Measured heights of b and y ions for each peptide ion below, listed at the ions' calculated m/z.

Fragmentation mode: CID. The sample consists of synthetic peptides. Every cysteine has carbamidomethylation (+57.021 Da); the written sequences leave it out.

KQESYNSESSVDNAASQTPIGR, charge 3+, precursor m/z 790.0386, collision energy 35
232.14 | 50 <y2>
257.16 | 10 <b2>
272.17 | 10 <y5^2>
345.22 | 30 <y3>
375.67 | 10 <b6^2>
379.71 | 10 <y7^2>
386.20 | 30 <b3>
415.23 | 30 <y8^2>
442.28 | 999 <y4>
473.24 | 30 <b4>
483.71 | 20 <b8^2>
507.77 | 20 <y10^2>
527.23 | 20 <b9^2>
543.32 | 519 <y5>
565.28 | 20 <y11^2>
570.74 | 40 <b10^2>
614.82 | 30 <y12^2>
620.28 | 60 <b11^2>
636.30 | 50 <b5>
658.33 | 40 <y13^2>
671.38 | 190 <y6>
677.79 | 80 <b12^2>
701.85 | 50 <y14^2>
734.81 | 60 <b13^2>
750.34 | 60 <b6>
758.42 | 559 <y7>
766.37 | 50 <y15^2>
770.33 | 589 <b14^2>
805.85 | 220 <b15^2>
809.89 | 20 <y16^2>
829.45 | 420 <y8>
837.37 | 30 <b7>
849.37 | 90 <b16^2>
866.91 | 20 <y17^2>
900.49 | 80 <y9>
913.40 | 500 <b17^2>
948.44 | 30 <y18^2>
963.92 | 909 <b18^2>
966.42 | 70 <b8>
991.96 | 30 <y19^2>
1012.45 | 20 <b19^2>
1014.53 | 60 <y10>
1053.45 | 50 <b9>
1056.48 | 30 <y20^2>
1068.99 | 390 <b20^2>
1097.50 | 80 <b21^2>
1120.51 | 30 <y21^2>
1129.56 | 100 <y11>
1140.48 | 30 <b10>
1239.55 | 40 <b11>
1354.58 | 40 <b12>
1539.66 | 10 <b14>

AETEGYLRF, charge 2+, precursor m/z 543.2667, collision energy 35
166.09 | 110 <y1>
201.09 | 270 <b2>
302.13 | 160 <b3>
322.19 | 340 <y2>
431.18 | 180 <b4>
435.27 | 400 <y3>
443.23 | 689 <y7^2>
460.73 | 999 <b8^2>
488.20 | 60 <b5>
507.75 | 40 <y8^2>
598.33 | 220 <y4>
651.26 | 150 <b6>
655.36 | 839 <y5>
764.35 | 150 <b7>
784.40 | 310 <y6>
885.45 | 849 <y7>
920.45 | 480 <b8>

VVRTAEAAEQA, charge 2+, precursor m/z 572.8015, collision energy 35
218.11 | 70 <y2>
347.16 | 70 <y3>
355.25 | 60 <b3>
399.73 | 80 <b8^2>
418.19 | 50 <y4>
456.29 | 20 <b4>
464.25 | 270 <b9^2>
473.73 | 20 <y9^2>
489.23 | 80 <y5>
523.27 | 70 <y10^2>
527.33 | 80 <b5>
528.28 | 999 <b10^2>
618.27 | 40 <y6>
656.37 | 140 <b6>
689.31 | 40 <y7>
727.41 | 210 <b7>
790.36 | 50 <y8>
798.45 | 440 <b8>
927.49 | 370 <b9>
946.46 | 40 <y9>

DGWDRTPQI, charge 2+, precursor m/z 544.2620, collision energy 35
173.06 | 20 <b2>
260.16 | 10 <y2>
357.21 | 220 <y3>
359.14 | 80 <b3>
414.69 | 50 <b7^2>
458.26 | 140 <y4>
474.16 | 40 <b4>
478.71 | 999 <b8^2>
486.75 | 80 <y8^2>
614.36 | 40 <y5>
630.26 | 60 <b5>
729.39 | 170 <y6>
731.31 | 250 <b6>
828.36 | 30 <b7>
956.42 | 100 <b8>

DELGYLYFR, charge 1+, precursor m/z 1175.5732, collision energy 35
485.25 | 10 <y3>
578.25 | 20 <b5>
598.33 | 10 <y4>
761.40 | 20 <y5>
818.42 | 30 <y6>
931.50 | 400 <y7>
1060.55 | 999 <y8>

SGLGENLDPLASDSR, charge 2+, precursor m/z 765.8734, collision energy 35
262.15 | 130 <y2>
315.17 | 10 <b4>
377.18 | 40 <y3>
444.21 | 50 <b5>
464.21 | 210 <y4>
535.25 | 170 <y5>
558.25 | 40 <b6>
637.30 | 70 <y12^2>
648.33 | 30 <y6>
671.34 | 160 <b7>
693.85 | 100 <y13^2>
722.36 | 10 <y14^2>
745.38 | 999 <y7>
786.36 | 320 <b8>
860.41 | 689 <y8>
973.49 | 210 <y9>
996.50 | 90 <b10>
1067.54 | 160 <b11>
1087.54 | 240 <y10>
1154.57 | 30 <b12>
1216.58 | 40 <y11>
1269.60 | 80 <b13>
1273.60 | 60 <y12>

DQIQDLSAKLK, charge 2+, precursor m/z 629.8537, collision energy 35
244.09 | 629 <b2>
260.20 | 100 <y2>
357.18 | 280 <b3>
388.29 | 70 <y3>
451.77 | 30 <y8^2>
459.33 | 120 <y4>
485.24 | 60 <b4>
508.31 | 529 <y9^2>
546.36 | 350 <y5>
556.80 | 10 <b10^2>
572.34 | 729 <y10^2>
600.26 | 200 <b5>
659.45 | 509 <y6>
713.35 | 90 <b6>
774.47 | 619 <y7>
800.38 | 50 <b7>
871.42 | 60 <b8>
902.53 | 999 <y8>
999.51 | 60 <b9>
1015.61 | 539 <y9>
1112.59 | 240 <b10>

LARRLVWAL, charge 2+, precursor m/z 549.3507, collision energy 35
203.14 | 20 <y2>
249.17 | 20 <b4^2>
305.71 | 10 <b5^2>
341.23 | 40 <b3>
355.25 | 30 <b6^2>
389.22 | 20 <y3>
448.28 | 90 <b7^2>
457.29 | 50 <y7^2>
483.80 | 190 <b8^2>
492.81 | 999 <y8^2>
497.33 | 30 <b4>
757.47 | 30 <y6>

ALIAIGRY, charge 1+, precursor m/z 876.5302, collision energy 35
298.21 | 310 <b3>
338.18 | 40 <y2>
369.25 | 709 <b4>
395.20 | 80 <y3>
482.33 | 150 <b5>
508.29 | 90 <y4>
539.36 | 70 <b6>
579.32 | 120 <y5>
692.41 | 70 <y6>
695.46 | 999 <b7>
805.49 | 30 <y7>

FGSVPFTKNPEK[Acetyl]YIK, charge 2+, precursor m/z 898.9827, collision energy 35
292.13 | 40 <b3>
391.20 | 20 <b4>
423.26 | 50 <y3>
581.83 | 30 <y9^2>
593.37 | 100 <y4>
655.36 | 30 <y10^2>
687.86 | 30 <b12^2>
703.89 | 999 <y11^2>
722.41 | 10 <y5>
753.42 | 90 <y12^2>
769.39 | 60 <b13^2>
796.94 | 40 <y13^2>
819.46 | 260 <y6>
825.45 | 50 <y14^2>
864.46 | 50 <b8>
933.50 | 300 <y7>
978.50 | 50 <b9>
1061.60 | 150 <y8>
1162.65 | 140 <y9>
1204.60 | 60 <b11>
1309.72 | 50 <y10>
1374.71 | 60 <b12>
1406.77 | 739 <y11>
1537.77 | 40 <b13>
1650.85 | 20 <b14>

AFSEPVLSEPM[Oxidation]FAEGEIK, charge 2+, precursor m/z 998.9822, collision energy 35
389.24 | 20 <y3>
435.19 | 40 <b4>
446.26 | 110 <y4>
532.24 | 20 <b5>
575.30 | 100 <y5>
631.31 | 100 <b6>
646.34 | 50 <y6>
683.83 | 10 <y12^2>
744.39 | 220 <b7>
781.89 | 909 <y14^2>
793.41 | 50 <y7>
831.42 | 100 <b8>
846.41 | 70 <y15^2>
889.93 | 110 <y16^2>
940.44 | 10 <y8>
960.47 | 330 <b9>
963.46 | 40 <y17^2>
1037.50 | 999 <y9>
1166.54 | 400 <y10>
1204.56 | 50 <b11>
1253.57 | 869 <y11>
1351.62 | 40 <b12>
1366.66 | 400 <y12>
1422.66 | 80 <b13>
1465.72 | 40 <y13>
1551.70 | 130 <b14>
1562.78 | 490 <y14>
1608.73 | 30 <b15>
1737.77 | 50 <b16>
1850.85 | 50 <b17>

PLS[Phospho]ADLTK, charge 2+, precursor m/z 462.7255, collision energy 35
147.11 | 100 <y1>
211.14 | 240 <b2>
248.16 | 120 <y2>
361.24 | 400 <y3>
378.14 | 220 <b3>
414.20 | 999 <y7^2>
449.18 | 20 <b4>
476.27 | 90 <y4>
547.31 | 240 <y5>
564.21 | 350 <b5>
677.29 | 10 <b6>
714.31 | 480 <y6>
778.34 | 30 <b7>
827.39 | 80 <y7>

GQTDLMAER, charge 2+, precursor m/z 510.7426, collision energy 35
175.12 | 60 <y1>
186.09 | 240 <b2>
287.14 | 120 <b3>
304.16 | 100 <y2>
375.20 | 290 <y3>
402.16 | 70 <b4>
418.20 | 20 <y7^2>
482.23 | 20 <y8^2>
506.24 | 170 <y4>
619.32 | 180 <y5>
646.29 | 210 <b6>
717.32 | 70 <b7>
734.35 | 410 <y6>
835.40 | 999 <y7>
846.37 | 70 <b8>